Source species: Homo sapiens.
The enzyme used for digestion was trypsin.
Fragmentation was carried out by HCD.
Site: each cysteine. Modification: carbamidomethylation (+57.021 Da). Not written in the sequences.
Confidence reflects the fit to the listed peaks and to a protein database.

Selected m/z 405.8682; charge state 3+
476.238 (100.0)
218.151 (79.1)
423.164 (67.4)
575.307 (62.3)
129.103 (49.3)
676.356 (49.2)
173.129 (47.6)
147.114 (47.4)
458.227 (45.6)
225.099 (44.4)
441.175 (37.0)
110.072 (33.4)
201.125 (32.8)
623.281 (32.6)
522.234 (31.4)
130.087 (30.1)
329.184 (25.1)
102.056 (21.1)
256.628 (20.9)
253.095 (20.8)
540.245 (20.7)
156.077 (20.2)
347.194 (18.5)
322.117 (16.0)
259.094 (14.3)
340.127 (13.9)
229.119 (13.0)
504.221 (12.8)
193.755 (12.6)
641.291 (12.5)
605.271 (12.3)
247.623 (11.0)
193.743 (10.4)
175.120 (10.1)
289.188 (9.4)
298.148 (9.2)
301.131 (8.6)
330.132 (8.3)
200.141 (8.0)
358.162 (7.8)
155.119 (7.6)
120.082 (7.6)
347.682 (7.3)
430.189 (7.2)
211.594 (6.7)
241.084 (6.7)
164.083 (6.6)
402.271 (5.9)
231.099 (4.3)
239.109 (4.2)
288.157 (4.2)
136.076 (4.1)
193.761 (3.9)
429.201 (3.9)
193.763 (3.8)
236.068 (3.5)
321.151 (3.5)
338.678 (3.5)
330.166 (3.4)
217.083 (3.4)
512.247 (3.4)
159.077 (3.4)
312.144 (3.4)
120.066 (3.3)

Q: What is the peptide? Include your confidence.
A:
* N(deam)HSTVTVEEAK, secure

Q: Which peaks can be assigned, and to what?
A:
- 147.114: y_1
- 218.151: y_2
- 347.194: y_3
- 476.238: y_4
- 575.307: y_5
- 288.157: y_5++
- 676.356: y_6
- 338.678: y_6++
- 253.095: b_2
- 340.127: b_3
- 441.175: b_4
- 540.245: b_5
- 641.291: b_6
- 321.151: b_6++
- 129.103: y_1-H2O
- 130.087: y_1-NH3
- 200.141: y_2-H2O
- 201.125: y_2-NH3
- 329.184: y_3-H2O
- 330.166: y_3-NH3
- 458.227: y_4-H2O
- 236.068: b_2-NH3
- 322.117: b_3-H2O
- 423.164: b_4-H2O
- 522.234: b_5-H2O
- 623.281: b_6-H2O
- 312.144: b_6-H2O++
- 225.099: a_2
- 512.247: a_5
- 229.119: internal-VE
- 231.099: internal-EE-CO
- 241.084: internal-EE-H2O
- 259.094: internal-EE
- 330.132: internal-EEA
- 358.162: internal-VEE
- 429.201: internal-VEEA
- 102.056: imm E
- 110.072: imm H

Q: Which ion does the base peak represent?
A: That peak, m/z 476.238, is y_4: the last 4 residues (EEAK), charge 1+.

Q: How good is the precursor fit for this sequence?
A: By calculation the m/z is 405.8666, which means an error of +4.0 ppm.